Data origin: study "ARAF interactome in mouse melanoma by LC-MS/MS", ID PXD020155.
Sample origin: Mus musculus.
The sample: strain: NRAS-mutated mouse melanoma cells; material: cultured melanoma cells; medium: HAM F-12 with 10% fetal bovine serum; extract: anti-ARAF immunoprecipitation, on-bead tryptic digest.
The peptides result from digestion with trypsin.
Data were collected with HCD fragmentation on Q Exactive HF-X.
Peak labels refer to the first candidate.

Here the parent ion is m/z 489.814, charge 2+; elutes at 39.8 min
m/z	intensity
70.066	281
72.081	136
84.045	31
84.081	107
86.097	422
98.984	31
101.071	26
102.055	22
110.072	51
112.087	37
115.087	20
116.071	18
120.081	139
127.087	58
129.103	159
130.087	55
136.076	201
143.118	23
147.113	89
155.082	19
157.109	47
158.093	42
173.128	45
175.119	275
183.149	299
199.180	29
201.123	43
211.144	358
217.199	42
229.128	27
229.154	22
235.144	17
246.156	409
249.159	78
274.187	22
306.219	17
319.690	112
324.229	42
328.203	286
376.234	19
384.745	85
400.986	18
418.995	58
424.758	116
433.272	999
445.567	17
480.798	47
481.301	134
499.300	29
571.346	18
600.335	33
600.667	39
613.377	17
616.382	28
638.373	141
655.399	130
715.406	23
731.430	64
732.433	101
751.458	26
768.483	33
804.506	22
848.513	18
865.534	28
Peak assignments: 175.12 -> y1 +R, 274.19 -> y2 +V, 655.40 -> y5 +PQR, 328.20 -> y5++, 768.48 -> y6 +L, 384.75 -> y6++, 865.53 -> y7 +P, 433.27 -> y7++, 211.14 -> b2 +IP, 324.23 -> b3 +L, 804.51 -> b7, 157.11 -> y1-H2O, 158.09 -> y1-NH3, 638.37 -> y5-NH3, 319.69 -> y5-NH3++, 751.46 -> y6-NH3, 376.23 -> y6-NH3++, 848.51 -> y7-NH3, 424.76 -> y7-NH3++, 306.22 -> b3-H2O, 183.15 -> a2, 481.30 -> parent-NH3++, 70.07 -> immonium P, 72.08 -> immonium V, 84.05 -> immonium Q-NH3, 86.10 -> immonium L/I, 101.07 -> immonium Q, 112.09 -> immonium R-NH3
Interpretation: IPLPQRVR (prob. 98%)
Mods: none
Molecular formula: C44H79N15O10
Bond coverage: 5 of 7
Neutral mass: 977.613 Da
Peptide ends: one end was not made by the enzyme
Order taken from the database: P4-R6